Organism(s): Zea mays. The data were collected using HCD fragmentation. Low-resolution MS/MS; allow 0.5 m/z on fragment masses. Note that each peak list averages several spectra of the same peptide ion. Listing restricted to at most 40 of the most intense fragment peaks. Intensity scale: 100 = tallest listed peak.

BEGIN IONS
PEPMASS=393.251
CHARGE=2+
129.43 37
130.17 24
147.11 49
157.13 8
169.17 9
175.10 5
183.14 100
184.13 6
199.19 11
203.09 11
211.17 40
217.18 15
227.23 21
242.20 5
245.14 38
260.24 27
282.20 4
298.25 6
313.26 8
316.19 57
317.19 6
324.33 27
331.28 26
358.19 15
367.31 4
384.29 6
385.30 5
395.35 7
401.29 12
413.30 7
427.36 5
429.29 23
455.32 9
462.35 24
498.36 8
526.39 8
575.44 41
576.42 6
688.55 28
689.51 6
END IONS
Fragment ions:
147.11	y1
260.24	y2
331.28	y3
462.35	y4
575.44	y5
688.55	y6
211.17	b2
324.33	b3
455.32	b4
526.39	b5
130.17	y1-NH3
242.20	y2-H2O
313.26	y3-H2O
183.14	a2
427.36	a4
498.36	a5
384.29	parent-H2O^2+
576.42	y5 M+1
689.51	y6 M+1
Candidate sequences:
1) PLLMAIK (99%)
Modifications: none
Molecular formula: C37H68N8O8S
Calculated mass: 784.4881 Da
Matched intensity: 59%
Bond coverage: 6 of 6